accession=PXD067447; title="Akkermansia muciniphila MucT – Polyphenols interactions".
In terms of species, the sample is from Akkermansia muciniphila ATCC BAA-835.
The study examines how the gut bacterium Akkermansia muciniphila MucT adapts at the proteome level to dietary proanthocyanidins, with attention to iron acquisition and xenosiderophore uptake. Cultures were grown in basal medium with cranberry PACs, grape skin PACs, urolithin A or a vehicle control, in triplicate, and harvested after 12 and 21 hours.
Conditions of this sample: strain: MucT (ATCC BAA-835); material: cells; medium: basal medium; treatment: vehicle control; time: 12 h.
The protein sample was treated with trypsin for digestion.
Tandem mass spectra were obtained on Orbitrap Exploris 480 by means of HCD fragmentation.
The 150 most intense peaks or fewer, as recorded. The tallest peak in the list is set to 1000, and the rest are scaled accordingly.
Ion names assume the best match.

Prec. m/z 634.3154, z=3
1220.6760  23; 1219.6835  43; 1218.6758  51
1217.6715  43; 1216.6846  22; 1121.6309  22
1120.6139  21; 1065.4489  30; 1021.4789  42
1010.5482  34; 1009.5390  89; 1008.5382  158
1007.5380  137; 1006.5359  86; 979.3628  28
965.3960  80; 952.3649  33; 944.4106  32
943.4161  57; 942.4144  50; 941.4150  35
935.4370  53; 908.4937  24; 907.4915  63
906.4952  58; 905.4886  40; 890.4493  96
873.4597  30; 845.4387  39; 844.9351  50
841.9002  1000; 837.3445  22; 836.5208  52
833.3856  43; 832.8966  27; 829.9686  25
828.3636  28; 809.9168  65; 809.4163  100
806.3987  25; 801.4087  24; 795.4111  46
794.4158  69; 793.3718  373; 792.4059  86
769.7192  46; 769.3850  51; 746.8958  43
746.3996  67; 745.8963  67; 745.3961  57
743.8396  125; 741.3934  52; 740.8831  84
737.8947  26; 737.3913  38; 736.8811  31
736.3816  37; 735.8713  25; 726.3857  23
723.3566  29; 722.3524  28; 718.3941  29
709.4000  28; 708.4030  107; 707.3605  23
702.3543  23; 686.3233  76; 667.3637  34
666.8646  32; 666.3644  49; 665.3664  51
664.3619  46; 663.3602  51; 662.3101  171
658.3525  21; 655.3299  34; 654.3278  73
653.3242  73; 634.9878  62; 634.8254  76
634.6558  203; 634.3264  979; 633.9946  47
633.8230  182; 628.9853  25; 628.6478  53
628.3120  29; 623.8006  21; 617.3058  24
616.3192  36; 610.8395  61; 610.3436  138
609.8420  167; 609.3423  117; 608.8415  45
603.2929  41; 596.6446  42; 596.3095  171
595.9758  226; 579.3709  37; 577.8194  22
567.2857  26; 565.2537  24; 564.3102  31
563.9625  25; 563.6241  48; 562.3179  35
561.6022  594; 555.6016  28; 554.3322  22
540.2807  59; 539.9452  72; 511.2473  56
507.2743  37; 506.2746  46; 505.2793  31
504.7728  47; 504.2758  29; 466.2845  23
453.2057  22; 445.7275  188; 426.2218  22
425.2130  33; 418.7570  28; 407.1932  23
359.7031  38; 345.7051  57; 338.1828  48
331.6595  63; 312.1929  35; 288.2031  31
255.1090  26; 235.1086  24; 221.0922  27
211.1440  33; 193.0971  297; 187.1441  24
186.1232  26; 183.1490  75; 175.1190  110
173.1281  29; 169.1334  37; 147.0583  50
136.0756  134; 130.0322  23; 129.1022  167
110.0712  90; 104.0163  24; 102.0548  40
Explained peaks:
175.1190  y1 +R
708.4030  y5
418.7570  y6++ +K
554.3322  y9++ +SAL
740.8831  y12++ +DEE
809.4163  y13++ +H
539.9452  y13+++
844.9351  y14++ +A
563.6241  y14+++
595.9758  y15+++ +P
952.3649  b9
1065.4489  b10 +L
1218.6758  y10-H2O
609.8420  y10-H2O++
628.3120  p-H2O+++
628.6478  p-NH3+++
102.0548  imm E
110.0712  imm H
136.0756  imm Y
540.2807  y13+++ isotope
563.9625  y14+++ isotope
596.3095  y15+++ isotope
596.6446  y15+++ 2nd isotope
610.3436  y10-H2O++ isotope
610.8395  y10-H2O++ 2nd isotope
628.9853  p-NH3+++ isotope
709.4000  y5 isotope
809.9168  y13++ isotope
845.4387  y14++ isotope
1219.6835  y10-H2O isotope
Match: DPAHDEESALKEIYKR (0.90)
PTMs: none
Calculated monoisotopic mass: 1899.9327 Da
Precursor mass error: -4.4 ppm
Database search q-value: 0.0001
Taxon: Akkermansia muciniphila
Observed mass: 1899.924 Da